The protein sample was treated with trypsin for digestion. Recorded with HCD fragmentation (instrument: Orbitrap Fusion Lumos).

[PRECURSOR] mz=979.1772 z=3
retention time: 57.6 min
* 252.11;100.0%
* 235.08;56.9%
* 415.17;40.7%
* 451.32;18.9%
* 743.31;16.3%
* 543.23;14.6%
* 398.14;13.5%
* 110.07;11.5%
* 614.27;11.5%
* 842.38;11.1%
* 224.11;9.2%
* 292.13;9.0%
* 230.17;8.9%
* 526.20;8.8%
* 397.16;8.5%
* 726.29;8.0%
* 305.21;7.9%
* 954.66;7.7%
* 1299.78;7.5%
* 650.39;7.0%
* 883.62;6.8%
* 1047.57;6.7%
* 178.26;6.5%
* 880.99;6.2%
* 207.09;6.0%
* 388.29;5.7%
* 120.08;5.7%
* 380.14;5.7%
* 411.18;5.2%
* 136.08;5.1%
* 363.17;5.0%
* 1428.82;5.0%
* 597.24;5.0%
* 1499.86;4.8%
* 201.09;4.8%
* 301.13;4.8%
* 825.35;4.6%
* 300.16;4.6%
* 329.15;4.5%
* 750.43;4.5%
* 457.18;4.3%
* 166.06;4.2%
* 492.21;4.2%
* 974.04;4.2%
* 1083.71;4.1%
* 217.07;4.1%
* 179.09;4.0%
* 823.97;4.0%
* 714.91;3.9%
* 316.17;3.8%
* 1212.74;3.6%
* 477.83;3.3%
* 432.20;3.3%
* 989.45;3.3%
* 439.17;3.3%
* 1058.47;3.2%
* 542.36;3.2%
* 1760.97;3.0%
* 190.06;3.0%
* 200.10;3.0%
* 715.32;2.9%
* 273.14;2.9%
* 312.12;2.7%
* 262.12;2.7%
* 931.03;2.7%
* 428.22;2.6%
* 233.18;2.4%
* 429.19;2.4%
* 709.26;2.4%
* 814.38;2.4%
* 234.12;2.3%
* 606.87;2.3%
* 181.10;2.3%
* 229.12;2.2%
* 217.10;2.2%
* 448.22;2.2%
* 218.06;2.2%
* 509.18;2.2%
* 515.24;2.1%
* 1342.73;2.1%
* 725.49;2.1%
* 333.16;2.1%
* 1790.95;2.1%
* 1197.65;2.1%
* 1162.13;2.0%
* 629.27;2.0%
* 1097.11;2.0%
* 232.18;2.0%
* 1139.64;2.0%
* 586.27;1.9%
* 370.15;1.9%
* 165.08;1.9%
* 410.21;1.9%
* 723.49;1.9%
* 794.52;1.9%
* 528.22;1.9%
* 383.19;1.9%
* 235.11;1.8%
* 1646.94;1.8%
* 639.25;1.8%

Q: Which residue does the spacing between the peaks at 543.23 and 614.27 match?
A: Delta = 71.04; match: alanine (A) (residue mass 71.04).

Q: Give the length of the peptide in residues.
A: 20 residues long.

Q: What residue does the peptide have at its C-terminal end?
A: Lysine, K.

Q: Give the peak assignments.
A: {"y1+ +K[TMTpro]": 451.32, "y2+ +K[TMTpro]": 883.62, "y3+ +A": 954.66, "y3++": 477.83, "y4+ +E": 1083.71, "y4++": 542.36, "y5+ +E": 1212.74, "y5++": 606.87, "y6+ +S": 1299.78, "y6++": 650.39, "y7+ +E": 1428.82, "y7++": 714.91, "y8+ +A": 1499.86, "y8++": 750.43, "y9+ +F": 1646.94, "y9++": 823.97, "y10+ +N": 1760.97, "y10++": 880.99, "y12++ +SV": 974.04, "y13++ +F": 1047.57, "y14++ +V": 1097.11, "b2+ +NH": 252.11, "b3+ +Y": 415.17, "b4+ +Q": 543.23, "b5+ +A": 614.27, "b6+ +E": 743.31, "b7+ +V": 842.38, "b8+ +F": 989.45, "b2-NH3+": 235.08, "b3-H2O+": 397.16, "b3-NH3+": 398.14, "b4-NH3+": 526.20, "b5-NH3+": 597.24, "b6-NH3+": 726.29, "b7-NH3+": 825.35, "b9-H2O+": 1058.47, "a2+": 224.11, "a4+": 515.24, "a5+": 586.27, "a6+": 715.32, "a7+": 814.38, "internal QA": 200.10, "internal AE": 201.09, "internal FS-H2O": 217.10, "internal EV": 229.12, "internal NF-CO": 234.12, "internal FS": 235.11, "internal NF": 262.12, "internal HY-CO": 273.14, "internal YQ": 292.13, "internal AEV": 300.16, "internal HY": 301.13, "internal QAE": 329.15, "internal NFA": 333.16, "internal YQA": 363.17, "internal QAEV": 428.22, "internal HYQ": 429.19, "internal FSVN": 448.22, "internal YQAE": 492.21, "Imm-H": 110.07, "Imm-F": 120.08, "Imm-Y": 136.08, "cleaved tag": 305.21}

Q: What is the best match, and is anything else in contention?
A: NHYQAEVFSVNFAESEEAK[TMTpro]K[TMTpro]
Match confidence: confident
Lower-ranked matches: none

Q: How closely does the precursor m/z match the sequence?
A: Theoretical m/z 979.1742; mass error +3.0 ppm.